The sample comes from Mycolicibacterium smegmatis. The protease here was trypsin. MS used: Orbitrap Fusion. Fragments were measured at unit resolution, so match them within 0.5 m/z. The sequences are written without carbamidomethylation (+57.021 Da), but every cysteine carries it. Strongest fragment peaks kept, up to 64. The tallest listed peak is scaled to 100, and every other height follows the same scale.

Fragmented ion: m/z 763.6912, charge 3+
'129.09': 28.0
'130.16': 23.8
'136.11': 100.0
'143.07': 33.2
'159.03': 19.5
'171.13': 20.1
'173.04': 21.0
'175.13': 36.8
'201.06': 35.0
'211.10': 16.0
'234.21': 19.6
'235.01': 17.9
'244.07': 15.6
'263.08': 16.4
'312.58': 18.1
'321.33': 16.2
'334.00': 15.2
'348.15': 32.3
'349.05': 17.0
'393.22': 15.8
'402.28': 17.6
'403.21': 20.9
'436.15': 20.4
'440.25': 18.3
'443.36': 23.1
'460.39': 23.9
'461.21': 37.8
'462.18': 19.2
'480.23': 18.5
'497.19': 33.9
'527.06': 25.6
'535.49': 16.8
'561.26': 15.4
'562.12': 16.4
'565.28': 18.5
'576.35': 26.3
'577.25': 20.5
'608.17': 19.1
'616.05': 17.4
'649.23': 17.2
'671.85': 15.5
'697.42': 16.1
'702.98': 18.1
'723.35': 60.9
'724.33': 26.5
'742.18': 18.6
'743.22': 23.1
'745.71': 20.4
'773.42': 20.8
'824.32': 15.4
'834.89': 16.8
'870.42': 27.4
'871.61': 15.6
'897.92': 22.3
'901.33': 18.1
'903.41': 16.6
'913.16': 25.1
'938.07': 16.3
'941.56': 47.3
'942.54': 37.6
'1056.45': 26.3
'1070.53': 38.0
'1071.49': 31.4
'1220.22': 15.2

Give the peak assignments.
y1-H2O at 129.09, imm. Y at 136.11, y2 at 234.21, y3 at 348.15, b4-NH3 at 393.22, y4 at 461.21, y5 at 576.35, y6 at 723.35, b8 at 870.42, b8 13C at 871.61, b9 or y8 at 941.56, y9 at 1056.45, b10 at 1070.53, b10 13C at 1071.49

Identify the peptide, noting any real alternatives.
KPIAETTEAEYDSMFDINSK (secure, 99%)

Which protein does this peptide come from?
Short-chain dehydrogenase/reductase SDR (MSMEI_4230, I7GBW4), residues 100 to 119.